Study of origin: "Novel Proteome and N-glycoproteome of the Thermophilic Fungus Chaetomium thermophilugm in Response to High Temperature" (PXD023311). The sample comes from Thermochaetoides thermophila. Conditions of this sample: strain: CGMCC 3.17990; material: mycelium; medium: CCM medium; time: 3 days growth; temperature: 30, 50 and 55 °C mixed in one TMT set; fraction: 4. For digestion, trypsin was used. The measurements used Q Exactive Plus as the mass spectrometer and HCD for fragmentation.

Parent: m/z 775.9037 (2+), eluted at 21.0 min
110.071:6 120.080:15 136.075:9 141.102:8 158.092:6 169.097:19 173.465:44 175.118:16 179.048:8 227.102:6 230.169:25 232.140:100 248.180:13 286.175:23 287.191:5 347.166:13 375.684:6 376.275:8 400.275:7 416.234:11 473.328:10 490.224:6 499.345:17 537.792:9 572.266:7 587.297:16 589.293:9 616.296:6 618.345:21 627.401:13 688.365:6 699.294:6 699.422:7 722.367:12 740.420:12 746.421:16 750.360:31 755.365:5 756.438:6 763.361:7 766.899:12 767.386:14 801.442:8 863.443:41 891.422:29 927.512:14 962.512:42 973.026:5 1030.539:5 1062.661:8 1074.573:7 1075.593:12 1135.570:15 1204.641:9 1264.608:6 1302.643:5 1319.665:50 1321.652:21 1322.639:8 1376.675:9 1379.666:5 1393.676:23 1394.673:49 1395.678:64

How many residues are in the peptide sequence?
It has 12 residues.

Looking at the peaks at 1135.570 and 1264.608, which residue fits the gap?
Gap: 129.038 | Match: glutamate (E) | Residue mass: 129.043

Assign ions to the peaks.
y1 +R 175.118
y2 +G 232.140
y3 +D 347.166
y5 +LE 589.293
y6 +V 688.365
y7 +L 801.442
y10 +GNY 1135.570
y11 +E 1264.608
b1 +[+229.1629]-G 287.191
b2 +E 416.234
b4 +GN 587.297
b5 +Y 750.360
b6 +L 863.443
b7 +V 962.512
b8 +L 1075.593
b9 +E 1204.641
b10 +D 1319.665
b11 +G 1376.675
y1-NH3 158.092
y5-NH3 572.266
b10-NH3 1302.643
a5 722.367
prec-H2O 2+ 766.899
prec-NH3 2+ 767.386
Imm-Y 136.075
cleaved tag 230.169

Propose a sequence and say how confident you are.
{"[+229.1629]-GEGNYLVLEDGR": 0.99}